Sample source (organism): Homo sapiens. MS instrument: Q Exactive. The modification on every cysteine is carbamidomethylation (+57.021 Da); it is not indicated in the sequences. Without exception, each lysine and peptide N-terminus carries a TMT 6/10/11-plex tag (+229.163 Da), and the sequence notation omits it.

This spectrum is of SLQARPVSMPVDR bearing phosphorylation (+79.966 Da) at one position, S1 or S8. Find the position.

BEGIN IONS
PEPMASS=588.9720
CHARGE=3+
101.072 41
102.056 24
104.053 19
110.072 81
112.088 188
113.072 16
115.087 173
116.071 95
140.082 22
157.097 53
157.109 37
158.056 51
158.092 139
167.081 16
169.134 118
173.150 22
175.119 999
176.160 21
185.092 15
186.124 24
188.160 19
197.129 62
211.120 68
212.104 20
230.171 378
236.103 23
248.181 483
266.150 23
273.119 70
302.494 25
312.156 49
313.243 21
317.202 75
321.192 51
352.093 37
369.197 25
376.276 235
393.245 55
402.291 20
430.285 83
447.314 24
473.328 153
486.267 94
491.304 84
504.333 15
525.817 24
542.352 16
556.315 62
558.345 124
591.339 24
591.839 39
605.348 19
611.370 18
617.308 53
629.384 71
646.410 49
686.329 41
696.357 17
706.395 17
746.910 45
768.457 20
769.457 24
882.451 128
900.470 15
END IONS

So it is S8: SLQARPVS[+79.9663]MPVDR. b2 at 430.285, b7^2 at 491.304 and b3 at 558.345 can be matched with the modification on S8, but not with it on S1.

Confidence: confident, 99%
Labelled peaks: 101.072 is imm(Q) | 104.053 is imm(M) | 112.088 is imm(R-NH3) | 157.109 is y1-H2O | 158.092 is y1-NH3 | 169.134 is internal-PV-CO | 175.119 is y1 | 197.129 is internal-PV | 230.171 is tag ion | 273.119 is y2-NH3 | 312.156 is internal-PVD | 317.202 is b1 | 393.245 is b5^2 | 402.291 is a2 | 430.285 is b2 | 486.267 is y4 | 491.304 is b7^2 | 525.817 is b8-H3PO4^2 | 556.315 is precursor-H3PO4^3 | 558.345 is b3 | 591.339 is b9-H3PO4^2 | 611.370 is b4-H2O | 617.308 is y5 | 629.384 is b4 | 686.329 is y6-H3PO4 | 746.910 is b12-H3PO4^2 | 768.457 is b5-NH3 | 882.451 is y8-H3PO4